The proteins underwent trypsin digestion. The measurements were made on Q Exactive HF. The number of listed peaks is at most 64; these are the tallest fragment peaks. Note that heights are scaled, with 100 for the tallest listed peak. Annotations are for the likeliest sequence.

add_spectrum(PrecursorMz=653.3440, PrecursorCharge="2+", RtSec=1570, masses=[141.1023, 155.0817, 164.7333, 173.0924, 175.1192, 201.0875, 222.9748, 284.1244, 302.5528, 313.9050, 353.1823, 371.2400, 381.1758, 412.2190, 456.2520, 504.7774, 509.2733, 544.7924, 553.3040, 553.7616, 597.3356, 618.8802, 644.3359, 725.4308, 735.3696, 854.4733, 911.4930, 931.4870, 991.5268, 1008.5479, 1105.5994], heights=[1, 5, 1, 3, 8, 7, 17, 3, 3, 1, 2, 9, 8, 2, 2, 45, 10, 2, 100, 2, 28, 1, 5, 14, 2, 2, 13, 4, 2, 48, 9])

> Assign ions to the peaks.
[(175.1192, "y1 +R"), (371.2400, "y3 +PV"), (597.3356, "y5 +PE"), (725.4308, "y6 +K"), (854.4733, "y7 +E"), (911.4930, "y8 +G"), (456.2520, "y8++"), (1008.5479, "y9 +P"), (504.7774, "y9++"), (1105.5994, "y10 +P"), (553.3040, "y10++"), (201.0875, "b2 +EA"), (991.5268, "y9-NH3"), (544.7924, "y10-NH3++"), (173.0924, "a2"), (644.3359, "p-H2O++"), (155.0817, "int PG"), (284.1244, "int PGE"), (381.1758, "int PPGE"), (412.2190, "int PGEK"), (509.2733, "int PPGEK")]

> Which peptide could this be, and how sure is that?
EAPPGEKPEPVR (confident, 99%)

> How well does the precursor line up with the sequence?
Calculation gives m/z 653.3435, hence an error of +0.8 ppm.